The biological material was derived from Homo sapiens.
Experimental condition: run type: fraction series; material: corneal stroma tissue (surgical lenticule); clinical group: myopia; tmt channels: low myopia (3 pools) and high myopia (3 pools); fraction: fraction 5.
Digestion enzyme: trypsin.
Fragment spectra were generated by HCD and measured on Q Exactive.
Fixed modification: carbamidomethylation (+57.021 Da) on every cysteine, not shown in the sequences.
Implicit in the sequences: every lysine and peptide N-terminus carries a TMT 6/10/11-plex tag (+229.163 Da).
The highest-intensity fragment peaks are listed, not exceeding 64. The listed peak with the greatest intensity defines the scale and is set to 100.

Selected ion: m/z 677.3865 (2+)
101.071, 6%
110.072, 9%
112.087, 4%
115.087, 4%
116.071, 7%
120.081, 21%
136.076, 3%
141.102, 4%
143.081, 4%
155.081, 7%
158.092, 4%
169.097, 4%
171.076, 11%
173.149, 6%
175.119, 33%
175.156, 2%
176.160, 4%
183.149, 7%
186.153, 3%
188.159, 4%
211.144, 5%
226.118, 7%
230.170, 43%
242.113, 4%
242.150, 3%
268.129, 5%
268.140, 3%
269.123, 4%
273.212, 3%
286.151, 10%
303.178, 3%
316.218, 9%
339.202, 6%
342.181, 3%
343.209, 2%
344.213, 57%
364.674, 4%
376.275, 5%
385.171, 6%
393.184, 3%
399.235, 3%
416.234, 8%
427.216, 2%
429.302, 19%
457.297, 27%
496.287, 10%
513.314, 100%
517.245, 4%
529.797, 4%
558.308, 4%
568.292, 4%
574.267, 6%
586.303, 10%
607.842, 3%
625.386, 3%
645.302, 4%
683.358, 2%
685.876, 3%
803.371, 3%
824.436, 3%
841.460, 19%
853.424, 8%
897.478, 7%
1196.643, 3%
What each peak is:
| m/z | ion |
|---|---|
| 175.119 | y1 |
| 303.178 | y2 |
| 513.314 | y4 |
| 897.478 | y8 |
| 344.213 | b1 |
| 457.297 | b2 |
| 625.386 | b4 |
| 841.460 | b6 |
| 158.092 | y1-NH3 |
| 286.151 | y2-NH3 |
| 399.235 | y3-NH3 |
| 496.287 | y4-NH3 |
| 824.436 | b6-NH3 |
| 316.218 | a1 |
| 429.302 | a2 |
| 141.102 | internal PA-CO |
| 169.097 | internal PA |
| 183.149 | internal LP-CO |
| 211.144 | internal LP |
| 242.150 | internal LQ |
| 339.202 | internal PLQ |
| 385.171 | internal PATD |
| 427.216 | internal TDPL |
| 101.071 | imm(Q) |
| 112.087 | imm(R-NH3) |
| 230.170 | tag ion |
Rank 1: NLPATDPLQR
P(correct): 99%
Not ruled out: none in contention
Mods: only the fixed ones; Cleavages seen: 6 of 9; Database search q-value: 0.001